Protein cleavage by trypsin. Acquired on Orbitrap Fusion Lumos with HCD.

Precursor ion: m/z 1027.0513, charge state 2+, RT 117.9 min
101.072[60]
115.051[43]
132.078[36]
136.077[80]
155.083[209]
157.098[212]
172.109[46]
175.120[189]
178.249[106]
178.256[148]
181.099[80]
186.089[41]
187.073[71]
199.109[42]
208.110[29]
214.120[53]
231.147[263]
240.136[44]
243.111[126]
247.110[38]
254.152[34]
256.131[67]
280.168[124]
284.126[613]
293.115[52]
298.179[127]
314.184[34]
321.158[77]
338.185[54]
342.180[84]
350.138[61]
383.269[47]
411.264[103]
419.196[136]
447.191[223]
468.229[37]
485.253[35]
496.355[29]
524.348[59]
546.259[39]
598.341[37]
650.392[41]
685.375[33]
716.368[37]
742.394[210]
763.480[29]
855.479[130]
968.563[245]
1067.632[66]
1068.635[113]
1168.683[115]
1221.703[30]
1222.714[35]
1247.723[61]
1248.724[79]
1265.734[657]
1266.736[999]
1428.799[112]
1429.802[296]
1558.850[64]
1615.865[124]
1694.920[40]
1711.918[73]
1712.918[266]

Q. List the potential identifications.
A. VGGQPGEYPTVLIGSIFYR, probability 99%

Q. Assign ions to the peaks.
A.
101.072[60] [imm. Q]
115.051[43] [?]
132.078[36] [?]
136.077[80] [imm. Y]
155.083[209] [?]
157.098[212] [b2]
172.109[46] [?]
175.120[189] [y1]
178.249[106] [?]
178.256[148] [?]
181.099[80] [?]
186.089[41] [?]
187.073[71] [?]
199.109[42] [?]
208.110[29] [?]
214.120[53] [b3]
231.147[263] [?]
240.136[44] [?]
243.111[126] [internal GGQ]
247.110[38] [?]
254.152[34] [?]
256.131[67] [?]
280.168[124] [internal PTV-H2O]
284.126[613] [internal PGE]
293.115[52] [?]
298.179[127] [internal PTV]
314.184[34] [a4]
321.158[77] [y2-NH3]
338.185[54] [y2]
342.180[84] [b4]
350.138[61] [internal GEY]
383.269[47] [internal VLIG]
411.264[103] [internal PTVL]
419.196[136] [?]
447.191[223] [internal PGEY]
468.229[37] [y3-NH3]
485.253[35] [y3]
496.355[29] [?]
524.348[59] [internal PTVLI]
546.259[39] [?]
598.341[37] [y4]
650.392[41] [?]
685.375[33] [y5]
716.368[37] [?]
742.394[210] [y6]
763.480[29] [?]
855.479[130] [y7]
968.563[245] [y8]
1067.632[66] [y9]
1068.635[113] [?]
1168.683[115] [y10]
1221.703[30] [?]
1222.714[35] [?]
1247.723[61] [y11-H2O]
1248.724[79] [y11-H2O isotope]
1265.734[657] [y11]
1266.736[999] [y11 isotope]
1428.799[112] [y12]
1429.802[296] [?]
1558.850[64] [?]
1615.865[124] [?]
1694.920[40] [?]
1711.918[73] [y15]
1712.918[266] [?]

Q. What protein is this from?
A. [methyl-Co(III) glycine betaine-specific corrinoid protein]--tetrahydrofolate methyltransferase (mtgA, Q24SP6), residues 18 to 36.

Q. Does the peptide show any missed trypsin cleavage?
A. The peptide contains none.

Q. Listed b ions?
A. b2, b3 and b4.

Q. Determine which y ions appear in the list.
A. y1, y2, y3, y4, y5, y6, y7, y8, y9, y10, y11, y12 and y15.